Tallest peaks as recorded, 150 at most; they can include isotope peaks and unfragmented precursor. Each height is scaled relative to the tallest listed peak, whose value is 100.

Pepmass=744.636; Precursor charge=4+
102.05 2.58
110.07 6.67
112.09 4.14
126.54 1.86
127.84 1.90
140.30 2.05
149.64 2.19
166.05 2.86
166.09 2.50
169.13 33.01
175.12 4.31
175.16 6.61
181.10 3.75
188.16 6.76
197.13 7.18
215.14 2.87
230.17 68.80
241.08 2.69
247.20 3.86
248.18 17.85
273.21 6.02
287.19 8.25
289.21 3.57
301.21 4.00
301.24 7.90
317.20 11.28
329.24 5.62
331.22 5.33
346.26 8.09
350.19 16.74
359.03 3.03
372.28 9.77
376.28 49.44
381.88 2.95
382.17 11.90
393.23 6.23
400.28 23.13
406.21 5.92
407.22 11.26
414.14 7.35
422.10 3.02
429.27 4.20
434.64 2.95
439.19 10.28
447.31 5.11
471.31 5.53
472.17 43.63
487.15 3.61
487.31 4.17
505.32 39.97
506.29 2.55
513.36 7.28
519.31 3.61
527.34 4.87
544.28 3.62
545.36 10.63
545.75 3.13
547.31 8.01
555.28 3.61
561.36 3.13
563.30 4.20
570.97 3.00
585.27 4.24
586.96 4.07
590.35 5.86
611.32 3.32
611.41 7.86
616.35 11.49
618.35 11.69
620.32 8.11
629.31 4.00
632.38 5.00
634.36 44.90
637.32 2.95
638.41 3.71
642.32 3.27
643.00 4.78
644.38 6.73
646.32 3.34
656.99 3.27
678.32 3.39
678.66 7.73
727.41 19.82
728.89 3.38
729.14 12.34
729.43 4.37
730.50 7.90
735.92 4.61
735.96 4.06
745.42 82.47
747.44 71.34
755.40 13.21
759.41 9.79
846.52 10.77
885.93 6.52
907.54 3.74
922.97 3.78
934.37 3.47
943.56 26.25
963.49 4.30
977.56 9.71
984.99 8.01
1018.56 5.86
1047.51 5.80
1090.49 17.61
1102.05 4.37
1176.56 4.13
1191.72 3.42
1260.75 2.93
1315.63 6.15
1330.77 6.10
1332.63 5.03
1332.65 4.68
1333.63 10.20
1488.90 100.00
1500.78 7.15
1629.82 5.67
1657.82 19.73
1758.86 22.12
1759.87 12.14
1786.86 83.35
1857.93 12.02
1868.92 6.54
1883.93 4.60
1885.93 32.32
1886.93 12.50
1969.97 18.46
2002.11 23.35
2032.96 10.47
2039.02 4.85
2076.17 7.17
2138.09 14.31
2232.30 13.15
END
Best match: (+229.16)-VW(+31.99)AHYEERPVEEVM(+15.99)PVLEEK(+229.16)
Confidence in the match: fairly high, 90%
Modified residues: a TMT 6/10/11-plex tag on the N-terminus, dioxidation on W2, oxidation on M14 and a TMT 6/10/11-plex tag on K20 | Calculated mass: 2974.5152 Da | Bonds covered: 16 of 19 | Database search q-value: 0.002 | Protein: Staphylococcal nuclease domain-containing protein 1 (Snd1, Q78PY7) | Organism: Mus musculus | Observed mass: 2974.515 Da | Residues the ladder does not order: Y5-E6, P9-E11
Fragment assignments: 1786.86 (b12+); 747.44 (y4+); 230.17 (intact tag); 376.28 (y1+); 634.36 (y3+); 505.32 (y2+); 1885.93 (b13+); 943.56 (y6+); 1758.86 (a12+); 727.41 (a4+); 1657.82 (b11+); 755.40 (b4+); 1886.93 (b13+ isotope); 1759.87 (a12+ isotope); 1857.93 (a13+); 618.35 (b3+); 616.35 (y3-H2O+); 846.52 (y5+); 2032.96 (b14+); 547.31 (b2+); 301.24 (a1+); 678.66 (b14+++ isotope); 110.07 (imm(H)); 1868.92 (b13-NH3+); 1315.63 (b8-NH3+); 590.35 (a3+); 1047.51 (b6+); 1629.82 (a11+); 329.24 (b1+); 1332.65 (b8+); 729.43 (y4-H2O+); 1102.05 (y16-H2O++); 487.31 (y2-H2O+); 112.09 (imm(R-NH3)); 1176.56 (b7+); 629.31 (b13+++); 519.31 (a2+); 678.32 (b14+++); 102.05 (imm(E))

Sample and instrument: The analysed material came from Mus musculus. Sample conditions: strain: C57BL/6J; genotype: wild type. Digest: trypsin. The mass spectrometer used for acquisition was Orbitrap Fusion Lumos.